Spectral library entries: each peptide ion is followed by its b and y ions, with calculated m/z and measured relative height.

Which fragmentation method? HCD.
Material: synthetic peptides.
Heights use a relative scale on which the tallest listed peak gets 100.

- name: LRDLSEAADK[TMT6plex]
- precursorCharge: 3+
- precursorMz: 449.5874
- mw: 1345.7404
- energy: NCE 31
MZ | Int. | ion
:-: | :-: | :-:
246.155 | 3.00 | y2++
281.674 | 5.00 | y3++
357.693 | 3.00 | b6++
376.276 | 62.01 | y1+
385.219 | 4.00 | b3+
393.211 | 2.00 | b7++
491.303 | 100.00 | y2+
498.303 | 9.00 | b4+
562.340 | 45.00 | y3+
585.336 | 12.00 | b5+
633.377 | 9.00 | y4+
714.378 | 52.00 | b6+
785.415 | 37.01 | b7+
856.452 | 2.00 | b8+

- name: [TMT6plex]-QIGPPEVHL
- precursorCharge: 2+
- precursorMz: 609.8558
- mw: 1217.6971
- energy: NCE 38
MZ | Int. | ion
:-: | :-: | :-:
269.161 | 100.00 | y2+
358.229 | 47.00 | b1+
368.229 | 11.00 | y3+
471.313 | 39.99 | b2+
528.334 | 74.02 | b3+
544.309 | 7.00 | b8++
594.325 | 3.00 | y5+
625.387 | 10.00 | b4+
691.377 | 5.00 | y6+
722.440 | 1.00 | b5+
748.399 | 3.00 | y7+
851.482 | 91.99 | b6+
861.483 | 2.00 | y8+
950.551 | 46.00 | b7+

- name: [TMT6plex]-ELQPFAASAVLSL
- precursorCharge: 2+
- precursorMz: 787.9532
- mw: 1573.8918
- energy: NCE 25
MZ | Int. | ion
:-: | :-: | :-:
219.134 | 46.66 | y2+
332.218 | 33.32 | y3+
431.286 | 13.33 | y4+
600.355 | 100.00 | b3+
844.477 | 46.66 | b5+
915.514 | 46.66 | b6+
986.551 | 39.98 | b7+
1073.583 | 19.99 | b8+
1144.620 | 59.99 | b9+
1243.688 | 59.99 | b10+

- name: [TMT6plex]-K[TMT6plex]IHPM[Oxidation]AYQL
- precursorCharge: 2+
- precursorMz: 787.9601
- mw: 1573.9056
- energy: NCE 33
MZ | Int. | ion
:-: | :-: | :-:
260.160 | 6.00 | y2+
423.224 | 3.00 | y3+
467.816 | 10.00 | b4++
541.333 | 39.99 | b5++
576.852 | 39.99 | b6++
587.428 | 30.00 | b1+
658.383 | 54.00 | b7++
700.512 | 28.00 | b2+
722.413 | 50.00 | b8++
738.349 | 34.01 | y6+
837.571 | 100.00 | b3+
875.408 | 3.00 | y7+
988.492 | 1.00 | y8+
1152.696 | 1.00 | b6+
1315.760 | 1.00 | b7+